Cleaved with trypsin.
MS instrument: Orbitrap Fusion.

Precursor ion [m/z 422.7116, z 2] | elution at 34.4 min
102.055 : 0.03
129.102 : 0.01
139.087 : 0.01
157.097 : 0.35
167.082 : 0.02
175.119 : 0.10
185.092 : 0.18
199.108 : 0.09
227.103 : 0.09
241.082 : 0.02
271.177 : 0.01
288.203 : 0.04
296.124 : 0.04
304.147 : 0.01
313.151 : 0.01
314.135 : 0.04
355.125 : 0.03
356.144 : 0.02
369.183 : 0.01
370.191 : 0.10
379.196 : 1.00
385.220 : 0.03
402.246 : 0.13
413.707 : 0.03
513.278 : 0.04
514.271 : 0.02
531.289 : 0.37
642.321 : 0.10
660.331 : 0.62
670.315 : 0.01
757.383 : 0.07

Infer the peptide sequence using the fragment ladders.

From precursor m/z 422.7116 and charge 2+, the neutral mass comes to 843.409 Da.

y series, read from the C-terminus, starting from water plus a proton (19.018):
y1 175.119: +156.101 = R
y2 288.203: +113.084 = L/I
y3 402.246: +114.043 = N
y4 531.289: +129.043 = E
y5 660.331: +129.042 = E
y6 757.383: +97.052 = P
From the last y ion to the intact peptide (MH+): 87.03 = S

From the N-terminus, the b series, with one proton (1.007) as its origin:
b2 185.092: +184.085 = maybe P + S; order not shown
b3 314.135: +129.043 = E

Calculated mass 843.409 Da; matched peptide SPEENLR. These steps cannot tell L from I.

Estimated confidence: 0.99
What each peak is: imm E = 102.055 | a2 = 157.097 | b2-H2O = 167.082 | y1 = 175.119 | b2 = 185.092 | int(PE-CO) = 199.108 | int(PE) = 227.103 | y2-NH3 = 271.177 | y2 = 288.203 | b3-H2O = 296.124 | b3 = 314.135 | int(PEE) = 356.144 | y6-H2O++ = 370.191 | y6++ = 379.196 | y3-NH3 = 385.220 | y3 = 402.246 | prec-H2O++ = 413.707 | y4-H2O = 513.278 | y4 = 531.289 | y5-H2O = 642.321 | y5 = 660.331 | y6 = 757.383